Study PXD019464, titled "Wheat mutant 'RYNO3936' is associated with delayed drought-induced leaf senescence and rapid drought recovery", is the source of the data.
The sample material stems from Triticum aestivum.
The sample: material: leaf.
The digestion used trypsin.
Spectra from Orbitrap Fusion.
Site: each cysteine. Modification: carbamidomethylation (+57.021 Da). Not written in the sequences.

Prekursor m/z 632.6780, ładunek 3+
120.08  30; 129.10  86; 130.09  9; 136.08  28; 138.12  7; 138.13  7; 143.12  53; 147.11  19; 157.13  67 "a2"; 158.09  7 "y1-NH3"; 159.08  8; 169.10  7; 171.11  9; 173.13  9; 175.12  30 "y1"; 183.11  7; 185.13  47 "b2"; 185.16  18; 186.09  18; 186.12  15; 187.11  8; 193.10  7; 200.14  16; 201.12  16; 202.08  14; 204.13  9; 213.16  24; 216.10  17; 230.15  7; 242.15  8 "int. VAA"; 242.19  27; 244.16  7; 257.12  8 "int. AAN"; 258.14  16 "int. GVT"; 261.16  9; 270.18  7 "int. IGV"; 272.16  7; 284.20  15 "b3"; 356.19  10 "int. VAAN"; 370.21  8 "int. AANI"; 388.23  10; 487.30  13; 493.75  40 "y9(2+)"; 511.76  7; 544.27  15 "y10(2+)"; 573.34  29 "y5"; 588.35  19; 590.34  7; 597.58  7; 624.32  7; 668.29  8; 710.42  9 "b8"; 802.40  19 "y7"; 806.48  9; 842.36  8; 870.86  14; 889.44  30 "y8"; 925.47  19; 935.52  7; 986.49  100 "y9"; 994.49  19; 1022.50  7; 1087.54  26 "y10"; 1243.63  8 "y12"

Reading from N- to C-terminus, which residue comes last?
Arginine [R].

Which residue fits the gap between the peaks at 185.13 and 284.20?
The match is valine (V): gap 99.07, residue mass 99.07.

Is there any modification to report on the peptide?
No, there is none to report.

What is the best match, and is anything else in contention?
1) AIVAANIGVTPSNDGEVIR - 99%

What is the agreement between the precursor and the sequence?
Error in ppm: +0.5 (calculated m/z 632.6777).

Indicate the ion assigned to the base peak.
The identity of the m/z 986.49 peak is y9: the last 9 residues (PSNDGEVIR), charge 1+.

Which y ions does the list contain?
y1, y5, y7, y8, y9, y10 and y12.

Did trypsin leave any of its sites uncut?
None present.